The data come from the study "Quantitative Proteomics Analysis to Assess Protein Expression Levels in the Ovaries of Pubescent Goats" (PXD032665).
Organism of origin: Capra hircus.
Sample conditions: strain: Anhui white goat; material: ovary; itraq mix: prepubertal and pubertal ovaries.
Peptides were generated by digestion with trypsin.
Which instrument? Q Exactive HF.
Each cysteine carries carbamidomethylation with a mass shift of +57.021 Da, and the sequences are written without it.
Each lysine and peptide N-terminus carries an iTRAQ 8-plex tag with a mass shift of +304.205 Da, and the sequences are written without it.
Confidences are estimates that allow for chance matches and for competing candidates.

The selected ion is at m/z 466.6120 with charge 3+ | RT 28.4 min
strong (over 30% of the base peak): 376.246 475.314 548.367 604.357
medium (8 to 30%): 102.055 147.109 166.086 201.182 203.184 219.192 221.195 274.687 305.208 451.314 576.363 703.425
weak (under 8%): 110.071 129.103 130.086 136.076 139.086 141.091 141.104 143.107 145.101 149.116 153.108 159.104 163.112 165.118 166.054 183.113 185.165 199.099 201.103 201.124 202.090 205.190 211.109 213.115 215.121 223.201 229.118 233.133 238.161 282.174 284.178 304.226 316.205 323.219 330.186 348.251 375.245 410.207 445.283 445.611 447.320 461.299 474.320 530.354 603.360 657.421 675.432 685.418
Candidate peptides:
#1 AVEVM[+15.9949]PK	0.99
Formula: C48[13C]14H108N14[15N]2O17S
Cleavages seen: 6 of 6
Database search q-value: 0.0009
Observed mass: 1396.814 Da
Residues whose order the peaks leave open: none
Labelled peaks:
m/z 102.055: imm. E
m/z 201.124: int(VE-CO)
m/z 229.118: int(VE)
m/z 274.687: y2²⁺
m/z 305.208: whole tag
m/z 348.251: a1
m/z 376.246: b1
m/z 447.320: a2
m/z 451.314: y1
m/z 475.314: b2
m/z 530.354: y2-H2O
m/z 548.367: y2
m/z 576.363: a3
m/z 604.357: b3
m/z 675.432: a4
m/z 685.418: b4-H2O
m/z 703.425: b4